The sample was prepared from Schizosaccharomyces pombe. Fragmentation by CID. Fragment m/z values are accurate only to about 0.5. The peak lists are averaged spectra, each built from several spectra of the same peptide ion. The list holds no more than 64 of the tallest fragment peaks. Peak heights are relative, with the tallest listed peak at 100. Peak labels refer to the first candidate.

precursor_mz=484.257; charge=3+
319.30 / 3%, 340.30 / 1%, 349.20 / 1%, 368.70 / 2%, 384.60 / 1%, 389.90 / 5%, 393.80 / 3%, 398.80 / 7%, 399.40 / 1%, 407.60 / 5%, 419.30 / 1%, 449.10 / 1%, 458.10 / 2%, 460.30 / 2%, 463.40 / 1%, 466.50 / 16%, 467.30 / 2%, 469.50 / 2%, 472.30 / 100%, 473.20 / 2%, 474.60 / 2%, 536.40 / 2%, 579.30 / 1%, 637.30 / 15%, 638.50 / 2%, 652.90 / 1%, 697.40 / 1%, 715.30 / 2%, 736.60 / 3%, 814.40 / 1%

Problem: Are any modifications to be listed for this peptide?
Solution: No, there is none to report.

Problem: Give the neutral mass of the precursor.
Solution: The neutral mass is 1449.749 Da, from (m/z − 1.00728) × 3.

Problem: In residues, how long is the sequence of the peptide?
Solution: The peptide has 12 residues.

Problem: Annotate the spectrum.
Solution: 637.30: y5, 319.30: y5++, 736.60: y6 +V, 368.70: y6++, 715.30: b6, 398.80: b7-H2O++

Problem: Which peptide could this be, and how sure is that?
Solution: EHIFSTVTEIFK
Confidence in the match: 99%

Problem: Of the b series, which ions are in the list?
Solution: b6.

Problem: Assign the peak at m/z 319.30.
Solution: Identity of m/z 319.30: y5++ - the last 5 residues (TEIFK), charge 2+.

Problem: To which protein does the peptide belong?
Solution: Histidine--tRNA ligase, mitochondrial (hts1, O43011), residues 106 to 117.

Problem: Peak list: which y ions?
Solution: y5 and y6.